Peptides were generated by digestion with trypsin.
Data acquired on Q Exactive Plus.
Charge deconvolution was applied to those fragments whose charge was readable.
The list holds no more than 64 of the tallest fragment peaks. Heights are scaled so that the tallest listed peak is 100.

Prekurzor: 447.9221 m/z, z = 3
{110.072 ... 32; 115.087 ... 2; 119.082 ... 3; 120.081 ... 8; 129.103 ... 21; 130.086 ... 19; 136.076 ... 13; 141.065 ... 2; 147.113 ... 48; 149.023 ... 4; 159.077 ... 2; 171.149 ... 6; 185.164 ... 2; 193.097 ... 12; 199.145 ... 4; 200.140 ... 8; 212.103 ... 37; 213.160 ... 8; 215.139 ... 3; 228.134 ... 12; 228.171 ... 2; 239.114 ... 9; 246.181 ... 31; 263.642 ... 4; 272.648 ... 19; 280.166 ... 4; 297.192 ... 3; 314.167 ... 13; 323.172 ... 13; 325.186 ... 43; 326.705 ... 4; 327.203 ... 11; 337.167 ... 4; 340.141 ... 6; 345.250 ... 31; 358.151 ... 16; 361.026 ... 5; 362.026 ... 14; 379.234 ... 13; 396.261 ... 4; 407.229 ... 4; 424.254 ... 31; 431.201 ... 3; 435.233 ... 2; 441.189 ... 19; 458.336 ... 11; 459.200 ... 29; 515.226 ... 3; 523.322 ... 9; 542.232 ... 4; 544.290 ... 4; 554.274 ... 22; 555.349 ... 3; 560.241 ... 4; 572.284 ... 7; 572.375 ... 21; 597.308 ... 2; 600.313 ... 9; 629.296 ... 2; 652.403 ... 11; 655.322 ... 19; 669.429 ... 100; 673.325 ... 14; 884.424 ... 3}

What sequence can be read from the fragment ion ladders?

The neutral mass calculated from the precursor m/z 447.9221 and charge 3+ is 1340.744 Da.

The y ladder begins at 19.018 (water plus a proton) and is read from the C-terminus:
y1 147.113: +128.095 = K
y2 246.181: +99.068 = V
y3 345.250: +99.069 = V
y4 458.336: +113.086 = L/I
y5 572.375: +114.039 = N
y6 669.429: +97.054 = P
From the end of the y ladder to the whole peptide (MH+): 672.32 = residues not identified by this step

b ladder from the N-terminus, baseline proton = 1.007:
b 358.151: +357.144 = residues not identified by this step
b 459.200: +101.049 = T
b 572.284: +113.084 = L/I
b 673.325: +101.041 = T
b 884.424: +211.099 = a gap that may be N + P (this step gives no order)

So far the sequence reads <357.144>TLTPNLVVK, with masses in place of the unread parts. Any L could be I.

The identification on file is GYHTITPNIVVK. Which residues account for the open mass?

GYH accounts for the 357.144 gap (calc. 357.144).
Its calculated mass is 1340.745 Da, and the precursor gives 1340.744.

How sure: 0.99
Peak identities: 147.11 y1, 246.18 y2, 345.25 y3, 458.34 y4, 572.38 y5, 669.43 y6, 358.15 b3, 459.20 b4, 572.28 b5, 673.33 b6, 337.17 b6++, 884.42 b8, 129.10 y1-H2O, 130.09 y1-NH3, 228.17 y2-H2O, 555.35 y5-NH3, 652.40 y6-NH3, 326.71 y6-NH3++, 340.14 b3-H2O, 441.19 b4-H2O, 554.27 b5-H2O, 655.32 b6-H2O, 193.10 a2, 431.20 a4, 544.29 a5, 171.15 internal VV-CO, 185.16 internal IV-CO, 199.15 internal VV, 200.14 internal NI-CO, 212.10 internal PN, 213.16 internal IV, 215.14 internal TI, 228.13 internal NI, 239.11 internal HT, 325.19 internal PNI, 327.20 internal NIV, 424.25 internal PNIV, 523.32 internal PNIVV, 110.07 immonium H, 136.08 immonium Y